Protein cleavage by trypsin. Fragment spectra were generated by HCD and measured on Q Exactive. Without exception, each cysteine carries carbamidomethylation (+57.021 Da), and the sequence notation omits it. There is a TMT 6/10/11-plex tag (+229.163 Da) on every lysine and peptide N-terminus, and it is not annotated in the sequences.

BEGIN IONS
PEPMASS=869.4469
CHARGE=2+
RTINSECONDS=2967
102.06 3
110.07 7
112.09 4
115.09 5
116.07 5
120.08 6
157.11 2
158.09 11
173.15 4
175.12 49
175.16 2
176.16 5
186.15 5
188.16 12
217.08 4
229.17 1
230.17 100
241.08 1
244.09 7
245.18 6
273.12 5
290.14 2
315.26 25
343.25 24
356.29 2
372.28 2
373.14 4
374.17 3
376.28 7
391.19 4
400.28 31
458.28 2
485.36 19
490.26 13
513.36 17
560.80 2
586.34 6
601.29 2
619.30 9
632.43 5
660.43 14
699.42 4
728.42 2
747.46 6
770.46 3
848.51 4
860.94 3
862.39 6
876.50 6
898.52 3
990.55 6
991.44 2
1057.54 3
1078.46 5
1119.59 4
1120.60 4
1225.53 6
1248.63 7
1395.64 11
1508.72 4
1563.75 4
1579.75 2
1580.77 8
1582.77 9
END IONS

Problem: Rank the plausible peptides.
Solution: IGIFSENEEVTDR
Assignment confidence: very high, 99%
Next best: none close

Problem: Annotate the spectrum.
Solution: y_1 at 175.12; y_2 at 290.14; y_3 at 391.19; y_4 at 490.26; y_5 at 619.30; y_7 at 862.39; y_8 at 991.44; y_9 at 1078.46; y_10 at 1225.53; y_12 at 1395.64; b_1 at 343.25; b_2 at 400.28; b_3 at 513.36; b_4 at 660.43; b_5 at 747.46; b_6 at 876.50; b_7 at 990.55; b_8 at 1119.59; b_9 at 1248.63; y_1-H2O at 157.11; y_1-NH3 at 158.09; y_2-NH3 at 273.12; y_3-NH3 at 374.17; y_5-H2O at 601.29; a_1 at 315.26; a_2 at 372.28; a_3 at 485.36; a_4 at 632.43; a_6 at 848.51; int(SE) at 217.08; int(EN) at 244.09; int(ENE) at 373.14; imm(E) at 102.06; imm(R-NH3) at 112.09; imm(F) at 120.08; whole tag at 230.17; b_8 M+1 at 1120.60

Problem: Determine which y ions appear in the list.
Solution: y1, y2, y3, y4, y5, y7, y8, y9, y10 and y12.

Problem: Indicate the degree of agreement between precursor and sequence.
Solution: Calculated m/z 869.4465 implies an error of +0.5 ppm.

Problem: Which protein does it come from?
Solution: Sarcoplasmic/endoplasmic reticulum calcium ATPase 1 (Atp2a1, Q8R429), residues 639 to 651.

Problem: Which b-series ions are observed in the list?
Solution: b1, b2, b3, b4, b5, b6, b7, b8 and b9.